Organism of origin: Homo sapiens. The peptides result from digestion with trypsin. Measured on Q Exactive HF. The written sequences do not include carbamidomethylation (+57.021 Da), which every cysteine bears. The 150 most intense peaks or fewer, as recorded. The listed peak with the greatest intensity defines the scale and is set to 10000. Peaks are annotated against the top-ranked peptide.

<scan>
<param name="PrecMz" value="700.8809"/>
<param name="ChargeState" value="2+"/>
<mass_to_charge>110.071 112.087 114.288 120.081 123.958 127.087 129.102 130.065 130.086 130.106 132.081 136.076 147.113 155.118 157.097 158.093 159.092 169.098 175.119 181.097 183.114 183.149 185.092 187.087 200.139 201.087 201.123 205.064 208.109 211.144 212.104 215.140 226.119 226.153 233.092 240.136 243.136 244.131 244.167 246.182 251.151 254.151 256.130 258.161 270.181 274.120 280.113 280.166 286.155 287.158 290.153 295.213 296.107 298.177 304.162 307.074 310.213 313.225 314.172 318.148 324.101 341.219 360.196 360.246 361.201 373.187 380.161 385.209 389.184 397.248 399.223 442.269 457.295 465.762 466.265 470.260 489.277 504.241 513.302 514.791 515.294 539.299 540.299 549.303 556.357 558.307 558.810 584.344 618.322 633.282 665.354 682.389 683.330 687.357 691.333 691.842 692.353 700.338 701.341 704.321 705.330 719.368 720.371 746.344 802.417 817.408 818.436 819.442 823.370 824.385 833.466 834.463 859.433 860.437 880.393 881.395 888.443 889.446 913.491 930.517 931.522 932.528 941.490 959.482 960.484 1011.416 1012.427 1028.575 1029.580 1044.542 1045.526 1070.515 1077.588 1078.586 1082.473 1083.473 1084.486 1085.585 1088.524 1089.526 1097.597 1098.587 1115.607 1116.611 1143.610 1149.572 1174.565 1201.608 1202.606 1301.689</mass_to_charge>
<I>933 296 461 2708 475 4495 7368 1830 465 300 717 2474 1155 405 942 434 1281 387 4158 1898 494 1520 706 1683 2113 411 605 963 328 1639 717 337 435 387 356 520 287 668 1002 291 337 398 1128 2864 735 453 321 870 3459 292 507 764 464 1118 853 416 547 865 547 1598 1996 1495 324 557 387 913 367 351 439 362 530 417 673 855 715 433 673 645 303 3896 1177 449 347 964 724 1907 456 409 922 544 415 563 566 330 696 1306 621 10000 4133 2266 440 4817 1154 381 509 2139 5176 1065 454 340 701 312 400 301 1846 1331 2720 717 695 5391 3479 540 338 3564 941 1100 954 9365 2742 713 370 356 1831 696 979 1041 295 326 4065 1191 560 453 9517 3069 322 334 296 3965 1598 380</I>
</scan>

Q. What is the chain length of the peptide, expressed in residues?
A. 12 residues.

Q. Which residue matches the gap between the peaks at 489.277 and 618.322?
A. Measured gap 129.045 versus residue mass 129.043: a match to glutamate (E).

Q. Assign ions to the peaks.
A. 1115.607 = y10; 1028.575 = y9; 818.436 = y7; 719.368 = y6; 175.119 = y1; 514.791 = y9 2+; 286.155 = b2; 1116.611 = y10 isotope; 258.161 = a2; 1029.580 = y9 isotope; 558.307 = y10 2+; 159.092 = imm. W; 515.294 = y9 2+ isotope; 720.371 = y6 isotope; 298.177 = int(SPL); 819.442 = y7 isotope; 549.303 = y10-H2O 2+; 618.322 = y5; 373.187 = b3; 280.166 = int(SPL-H2O); 489.277 = y4; 682.389 = b6; 1097.597 = y10-H2O; 310.213 = int(PLV); 558.810 = y10 2+ isotope; 1098.587 = y10-NH3; 158.093 = y1-NH3; 1301.689 = y11; 397.248 = int(SPLV); 540.299 = int(PLVTE); 112.087 = imm. R-NH3; 287.158 = b2 isotope

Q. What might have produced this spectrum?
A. VWSPLVTEEGKR
Probability: 99%

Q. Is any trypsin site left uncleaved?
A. Missed cleavages: 1; C-terminal to K11.

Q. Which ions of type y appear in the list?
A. y1, y4, y5, y6, y7, y9, y10 and y11.